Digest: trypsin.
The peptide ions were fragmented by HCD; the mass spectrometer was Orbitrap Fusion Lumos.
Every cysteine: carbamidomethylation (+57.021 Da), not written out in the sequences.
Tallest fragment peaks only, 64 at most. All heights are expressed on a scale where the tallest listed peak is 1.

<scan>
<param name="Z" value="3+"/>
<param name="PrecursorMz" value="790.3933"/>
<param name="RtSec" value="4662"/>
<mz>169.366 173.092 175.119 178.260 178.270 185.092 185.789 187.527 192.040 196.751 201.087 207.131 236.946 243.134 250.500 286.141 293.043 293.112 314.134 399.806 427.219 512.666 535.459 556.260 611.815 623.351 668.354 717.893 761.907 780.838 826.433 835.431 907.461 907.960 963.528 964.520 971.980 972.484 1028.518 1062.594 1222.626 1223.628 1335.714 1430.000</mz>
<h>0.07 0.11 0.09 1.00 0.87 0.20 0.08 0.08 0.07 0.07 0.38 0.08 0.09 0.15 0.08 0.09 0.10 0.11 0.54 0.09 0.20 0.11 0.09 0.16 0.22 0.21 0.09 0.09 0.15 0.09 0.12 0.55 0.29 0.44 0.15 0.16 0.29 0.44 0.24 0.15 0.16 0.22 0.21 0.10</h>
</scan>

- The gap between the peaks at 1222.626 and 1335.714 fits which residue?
  For a gap of 113.088, the match is leucine or isoleucine (L/I), with residue mass 113.084.

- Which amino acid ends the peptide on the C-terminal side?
  Arginine [R].

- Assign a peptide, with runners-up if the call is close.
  {"[Acetyl]-AAELEYESVLCVKPDVSVYR": "99%"}

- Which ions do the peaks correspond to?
  int. AE-CO 173.092; y1 175.119; b2 185.092; int. AE 201.087; int. EL 243.134; a3 286.141; int. EY 293.112; b3 314.134; b4 427.219; b5 556.260; y10^2 611.815; y5 623.351; y11^2 668.354; y12^2 717.893; y7 835.431; y15^2 907.461; y15^2+i 907.960; y8 963.528; y16^2 971.980; y16^2+i 972.484; y17^2 1028.518; y9 1062.594; y10 1222.626; y10+i 1223.628; y11 1335.714

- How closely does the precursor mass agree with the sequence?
  The expected m/z is 790.3946, making the error -1.7 ppm.

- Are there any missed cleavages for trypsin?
  No site was missed.